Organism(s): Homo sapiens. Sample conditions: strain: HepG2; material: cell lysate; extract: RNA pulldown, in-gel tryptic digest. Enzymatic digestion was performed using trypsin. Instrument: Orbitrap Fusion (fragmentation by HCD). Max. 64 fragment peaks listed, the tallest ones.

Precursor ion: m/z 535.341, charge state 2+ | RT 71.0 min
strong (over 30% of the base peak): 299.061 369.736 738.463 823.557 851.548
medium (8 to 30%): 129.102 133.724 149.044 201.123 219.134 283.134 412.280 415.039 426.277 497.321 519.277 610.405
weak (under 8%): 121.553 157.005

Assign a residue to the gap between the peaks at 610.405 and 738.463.
The interval measures 128.058 and matches glutamine (Q), residue mass 128.059.

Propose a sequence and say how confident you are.
1. IRQVLQLLS 99%

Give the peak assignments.
y2-H2O+ at 201.12; y2+ at 219.13; b6++ at 369.74; b7++ at 426.28; b4+ at 497.32; b5+ at 610.41; b6+ at 738.46; a7+ at 823.56; b7+ at 851.55

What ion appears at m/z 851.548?
The peak at m/z 851.548 is b7+: the first 7 residues (IRQVLQL), charge 1+.

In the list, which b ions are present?
b4, b5, b6 and b7.

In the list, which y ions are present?
y2.

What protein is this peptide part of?
Protein cholesin (CHLSN, Q9BRJ6), residues 186 to 194.